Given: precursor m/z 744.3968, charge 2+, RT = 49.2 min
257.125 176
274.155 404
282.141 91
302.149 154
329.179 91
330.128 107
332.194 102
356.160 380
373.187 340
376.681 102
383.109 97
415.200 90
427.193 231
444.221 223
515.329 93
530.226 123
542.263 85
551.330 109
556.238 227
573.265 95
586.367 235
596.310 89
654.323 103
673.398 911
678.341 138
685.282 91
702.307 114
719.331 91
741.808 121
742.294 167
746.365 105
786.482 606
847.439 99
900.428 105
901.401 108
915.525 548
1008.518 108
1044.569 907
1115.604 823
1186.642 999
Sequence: [Delta:H(2)C(2)]-QFAAEEISAQVLR (65%)
Neutral mass: 1486.779 Da
Peak labels:
257.125 176 ?
274.155 404 a2
282.141 91 ?
302.149 154 b2
329.179 91 ?
330.128 107 AEE internal
332.194 102 ?
356.160 380 b3-NH3
373.187 340 b3
376.681 102 ?
383.109 97 ?
415.200 90 ?
427.193 231 b4-NH3
444.221 223 b4
515.329 93 y4
530.226 123 ?
542.263 85 ?
551.330 109 ?
556.238 227 b5-NH3
573.265 95 b5
586.367 235 y5
596.310 89 ?
654.323 103 ?
673.398 911 y6
678.341 138 ?
685.282 91 b6-NH3
702.307 114 b6
719.331 91 ?
741.808 121 ?
742.294 167 ?
746.365 105 ?
786.482 606 y7
847.439 99 ?
900.428 105 ?
901.401 108 ?
915.525 548 y8
1008.518 108 ?
1044.569 907 y9
1115.604 823 y10
1186.642 999 y11

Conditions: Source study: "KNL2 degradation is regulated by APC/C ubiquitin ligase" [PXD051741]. The sample was sourced from Arabidopsis thaliana. Sample conditions: extract: IgG bead affinity purification, in-gel tryptic digest. Enzymatic digestion was performed using trypsin. Source instrument: maXis.